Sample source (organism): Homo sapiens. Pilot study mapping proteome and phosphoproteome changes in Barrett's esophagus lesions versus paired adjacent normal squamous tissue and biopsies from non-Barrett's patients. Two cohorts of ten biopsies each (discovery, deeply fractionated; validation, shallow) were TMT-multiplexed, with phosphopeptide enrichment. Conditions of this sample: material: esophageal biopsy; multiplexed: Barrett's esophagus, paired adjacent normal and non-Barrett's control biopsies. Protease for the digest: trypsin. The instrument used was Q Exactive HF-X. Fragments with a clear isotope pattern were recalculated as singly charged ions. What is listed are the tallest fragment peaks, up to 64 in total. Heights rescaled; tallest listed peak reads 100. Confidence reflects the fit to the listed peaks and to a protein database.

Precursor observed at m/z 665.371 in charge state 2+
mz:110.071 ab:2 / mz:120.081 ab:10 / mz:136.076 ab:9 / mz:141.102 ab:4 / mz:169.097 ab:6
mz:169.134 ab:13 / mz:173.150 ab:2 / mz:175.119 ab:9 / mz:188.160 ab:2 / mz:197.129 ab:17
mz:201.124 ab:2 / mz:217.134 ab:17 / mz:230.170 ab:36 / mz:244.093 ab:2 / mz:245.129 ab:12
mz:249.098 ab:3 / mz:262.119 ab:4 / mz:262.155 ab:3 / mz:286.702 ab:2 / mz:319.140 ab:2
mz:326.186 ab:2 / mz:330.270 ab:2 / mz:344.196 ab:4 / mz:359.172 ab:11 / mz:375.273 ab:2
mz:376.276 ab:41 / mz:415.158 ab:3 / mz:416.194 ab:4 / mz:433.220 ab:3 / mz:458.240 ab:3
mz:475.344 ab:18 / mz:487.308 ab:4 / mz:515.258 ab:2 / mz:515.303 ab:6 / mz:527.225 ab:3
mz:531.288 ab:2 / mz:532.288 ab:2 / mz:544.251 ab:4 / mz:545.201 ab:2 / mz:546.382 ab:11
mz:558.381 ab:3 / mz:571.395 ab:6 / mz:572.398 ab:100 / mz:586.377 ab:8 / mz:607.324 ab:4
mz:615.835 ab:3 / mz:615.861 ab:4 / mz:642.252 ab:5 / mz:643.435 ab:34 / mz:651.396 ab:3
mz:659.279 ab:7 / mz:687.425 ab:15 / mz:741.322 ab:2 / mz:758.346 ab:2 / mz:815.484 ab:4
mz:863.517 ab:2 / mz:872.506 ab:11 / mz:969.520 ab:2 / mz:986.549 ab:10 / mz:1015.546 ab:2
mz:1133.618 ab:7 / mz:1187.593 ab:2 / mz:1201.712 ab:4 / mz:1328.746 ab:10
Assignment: VPFNGQDPVK(tmt)
Estimated confidence: 99%
Alternative assignments: none found
Formula: C58[13C]4H97N14[15N]O17
Theoretical neutral mass: 1328.7291 Da
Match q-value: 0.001
Protein: Elafin (PI3, P19957)
Protein positions: 39-48
Protein's organism: Homo sapiens
Observed mass: 1328.727 Da
Fragment matches:
mz,ion
572.398,y3
376.276,y1
230.170,cleaved tag
475.344,y2
197.129,b2
217.134,int(PF-CO)
687.425,y4
169.134,a2
245.129,int(PF)
872.506,y6
359.172,int(PFN)
120.081,immonium F
986.549,y7
1133.618,y8
659.279,int(PFNGQD)
416.194,int(PFNG)
344.196,b3
544.251,int(PFNGQ)
262.119,int(FN)
815.484,y5
607.324,y9-NH3++
415.158,int(NGQD)
615.835,y9++
458.240,b4
758.346,b7
326.186,b3-H2O
319.140,int(FNG)
741.322,b7-NH3
515.258,b5
244.093,int(QD)
969.520,y7-NH3